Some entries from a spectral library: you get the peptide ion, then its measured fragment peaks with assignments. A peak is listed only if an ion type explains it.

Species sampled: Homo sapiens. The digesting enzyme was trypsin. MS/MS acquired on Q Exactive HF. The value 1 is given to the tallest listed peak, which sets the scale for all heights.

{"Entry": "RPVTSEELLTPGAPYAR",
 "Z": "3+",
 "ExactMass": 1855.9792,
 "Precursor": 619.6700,
 "m_z": [102.055, 127.087, 136.075, 141.102, 155.082, 158.092, 169.097, 175.119, 215.139, 226.119, 289.161, 366.194, 416.720, 456.745, 489.248, 506.273, 577.298, 634.328, 670.344, 731.385, 771.397, 799.395, 832.428, 884.486, 912.479, 1025.554],
 "rel": [0.071, 0.057, 0.202, 0.052, 0.121, 0.065, 0.047, 0.324, 0.186, 0.061, 0.308, 0.374, 0.064, 0.079, 0.078, 0.300, 0.071, 0.250, 0.069, 1.000, 0.061, 0.612, 0.222, 0.087, 0.564, 0.096],
 "ann": ["immonium E", "int. PG-28", "immonium Y", "int. AP-28", "int. PG", "y1-17", "int. AP", "y1", "int. LT", "int. PGA", "y5^2", "y7^2", "y8^2", "b8^2", "y4-17", "y4", "y5", "y6", "b6", "y7", "a7", "b7", "y8", "a8", "b8", "b9"]}
Chance of being right: 0.99